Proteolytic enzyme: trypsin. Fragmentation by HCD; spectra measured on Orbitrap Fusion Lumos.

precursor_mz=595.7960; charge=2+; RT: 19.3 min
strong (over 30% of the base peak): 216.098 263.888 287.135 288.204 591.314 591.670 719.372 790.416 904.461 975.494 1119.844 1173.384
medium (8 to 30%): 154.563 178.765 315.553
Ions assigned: 288.20 is y2 +LR, 591.31 is y5 +TSD, 719.37 is y6 +Q, 790.42 is y7 +A, 904.46 is y8 +N, 975.49 is y9 +A, 216.10 is b2 +TN, 287.14 is b3 +A
Top candidate: TNANAQTSDLR (99%)
PTMs: none | Elemental formula: C46H79N17O20 | Calculated mass: 1189.5687 Da | Error: +7.3 ppm | Share of listed intensity explained: 74% | Measured neutral mass: 1189.577 Da | Order not shown by the fragments: T1-N2, T7-D9, L10-R11